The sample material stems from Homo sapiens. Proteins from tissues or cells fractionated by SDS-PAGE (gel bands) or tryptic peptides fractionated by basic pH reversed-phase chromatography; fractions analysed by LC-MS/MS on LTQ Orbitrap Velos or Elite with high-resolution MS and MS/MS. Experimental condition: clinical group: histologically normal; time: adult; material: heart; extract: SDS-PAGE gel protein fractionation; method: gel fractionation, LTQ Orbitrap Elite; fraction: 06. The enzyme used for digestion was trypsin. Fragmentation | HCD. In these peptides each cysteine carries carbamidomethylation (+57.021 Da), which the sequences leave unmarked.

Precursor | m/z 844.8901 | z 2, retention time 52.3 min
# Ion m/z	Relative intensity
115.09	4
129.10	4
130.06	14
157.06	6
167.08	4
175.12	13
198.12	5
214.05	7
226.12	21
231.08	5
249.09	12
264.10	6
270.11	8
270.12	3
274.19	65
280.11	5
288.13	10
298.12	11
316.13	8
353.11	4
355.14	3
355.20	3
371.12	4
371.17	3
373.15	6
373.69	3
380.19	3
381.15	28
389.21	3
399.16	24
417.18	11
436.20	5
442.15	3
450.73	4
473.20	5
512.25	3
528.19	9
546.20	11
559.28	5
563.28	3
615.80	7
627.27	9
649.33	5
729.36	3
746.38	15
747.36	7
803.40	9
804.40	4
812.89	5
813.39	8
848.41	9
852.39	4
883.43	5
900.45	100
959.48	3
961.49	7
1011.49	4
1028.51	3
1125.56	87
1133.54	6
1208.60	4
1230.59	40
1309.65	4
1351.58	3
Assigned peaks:
175.12 → y1
274.19 → y2
389.21 → y3
649.33 → y5
746.38 → y6
803.40 → y7
900.45 → y8
450.73 → y8++
1028.51 → y9
1125.56 → y10
563.28 → y10++
316.13 → b2
417.18 → b3
729.36 → y6-NH3
883.43 → y8-NH3
1011.49 → y9-NH3
1208.60 → y11-CH4SO
1309.65 → y12-CH4SO
298.12 → b2-H2O
399.16 → b3-H2O
546.20 → b4-H2O
1351.58 → b12-CH4SO
288.13 → a2
812.89 → precursor-CH4SO++
198.12 → int. PQ-CO
226.12 → int. PQ
231.08 → int. TM(ox)-H2O
249.09 → int. TM(ox)
373.15 → int. M(ox)PQ
380.19 → int. PQPG
473.20 → int. PPYD
512.25 → int. PGPPY
627.27 → int. PGPPYD
813.39 → precursor-CH4SO++ M+1
Leading candidate: EWTM(ox)PQPGPPYDVR
Match confidence: high
Precursor mass error: -0.5 ppm
Explained intensity: 69%
Bonds covered: 11 of 13
Source protein: Myomesin-3 (MYOM3, Q5VTT5)
Position in protein: 796-809
Organism: Homo sapiens
Measured neutral mass: 1687.766 Da